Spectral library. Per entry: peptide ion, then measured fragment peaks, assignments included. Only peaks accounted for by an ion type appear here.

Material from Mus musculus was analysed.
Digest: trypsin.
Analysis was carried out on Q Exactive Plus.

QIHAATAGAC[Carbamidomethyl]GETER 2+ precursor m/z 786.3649
	110.071, 52 <imm H>
	175.119, 23 <y1>
	181.108, 8 <HA-CO internal>
	209.103, 43 <HA internal>
	214.155, 10 <a2>
	280.140, 7 <HAA internal>
	361.197, 12 <b3-H2O>
	362.182, 31 <b3-NH3>
	379.207, 37 <b3>
	405.213, 9 <y3>
	432.236, 7 <b4-H2O>
	433.217, 22 <b4-NH3>
	450.248, 10 <b4>
	504.258, 8 <b5-NH3>
	521.282, 7 <b5>
	656.783, 8 <y13-H2O(2+)>
	665.794, 55 <y13(2+)>
	777.360, 37 <precursor-H2O(2+)>
	777.858, 49 <precursor-NH3(2+)>
	879.361, 60 <y8>
	950.401, 48 <y9>
	1051.440, 70 <y10>
	1122.487, 100 <y11>
	1193.525, 71 <y12>
	1330.580, 47 <y13>
Certainty: confident

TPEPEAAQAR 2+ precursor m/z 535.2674
	84.045, 11 <imm E-H2O>
	102.055, 23 <imm E>
	171.112, 24 <a2>
	175.119, 11 <y1>
	181.097, 6 <b2-H2O>
	199.107, 50 <b2>
	209.091, 5 <PE-H2O internal>
	227.102, 26 <PE internal>
	246.155, 5 <y2>
	310.140, 8 <b3-H2O>
	328.149, 18 <b3>
	371.695, 35 <y7(2+)>
	374.212, 6 <y3>
	445.250, 12 <y4>
	516.287, 21 <y5>
	645.330, 14 <y6>
	742.382, 100 <y7>
	853.418, 7 <y8-H2O>
	871.423, 19 <y8>
Certainty: confident

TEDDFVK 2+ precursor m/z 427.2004
	72.081, 53 <imm V>
	74.061, 76 <a1>
	84.045, 28 <imm E-H2O>
	84.081, 100 <imm K-NH3>
	101.108, 9 <imm K>
	102.055, 11 <imm E>
	120.081, 52 <imm F>
	129.102, 91 <y1-H2O>
	130.086, 26 <y1-NH3>
	147.112, 43 <y1>
	203.102, 45 <a2>
	231.097, 13 <b2>
	246.180, 16 <y2>
	378.129, 17 <DDF internal>
	393.248, 9 <y3>
	623.302, 25 <y5>
	752.341, 12 <y6>
Certainty: confident